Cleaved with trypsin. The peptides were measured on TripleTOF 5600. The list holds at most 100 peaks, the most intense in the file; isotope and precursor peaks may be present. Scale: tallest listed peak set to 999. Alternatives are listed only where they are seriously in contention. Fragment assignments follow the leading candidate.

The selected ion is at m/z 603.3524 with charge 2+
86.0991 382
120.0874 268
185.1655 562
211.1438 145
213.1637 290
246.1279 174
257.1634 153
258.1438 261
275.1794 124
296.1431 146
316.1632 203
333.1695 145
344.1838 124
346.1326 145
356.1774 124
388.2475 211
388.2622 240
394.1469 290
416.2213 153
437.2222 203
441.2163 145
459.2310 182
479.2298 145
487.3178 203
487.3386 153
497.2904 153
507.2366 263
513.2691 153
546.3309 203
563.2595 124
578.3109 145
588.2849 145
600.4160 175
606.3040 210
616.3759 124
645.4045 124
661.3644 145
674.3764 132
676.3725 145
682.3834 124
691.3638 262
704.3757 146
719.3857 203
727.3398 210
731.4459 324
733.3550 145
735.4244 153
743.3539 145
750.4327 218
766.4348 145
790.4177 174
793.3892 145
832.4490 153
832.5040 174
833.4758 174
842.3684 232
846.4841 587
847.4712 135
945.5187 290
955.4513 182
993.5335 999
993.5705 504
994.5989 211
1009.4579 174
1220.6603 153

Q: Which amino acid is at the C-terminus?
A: Lysine (K).

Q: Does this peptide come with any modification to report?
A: No modification to report.

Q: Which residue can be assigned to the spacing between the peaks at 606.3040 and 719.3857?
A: The difference is 113.0817, which corresponds to leucine or isoleucine (L/I), residue mass 113.0841.

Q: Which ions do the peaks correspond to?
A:
- y2, 275.1794
- y3, 388.2622
- y4, 487.3178
- y5, 600.4160
- y6, 731.4459
- y7, 846.4841
- y8, 993.5335
- y8++, 497.2904
- b2, 213.1637
- b5, 606.3040
- b6, 719.3857
- y2-H2O, 257.1634
- y2-NH3, 258.1438
- b5-H2O, 588.2849
- a2, 185.1655
- a5, 578.3109
- internal-FDM, 394.1469
- internal-DMLV, 459.2310
- Imm-L/I, 86.0991

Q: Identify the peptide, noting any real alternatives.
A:
* LVFDMLVLQK, confident

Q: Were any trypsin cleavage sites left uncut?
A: No site was missed.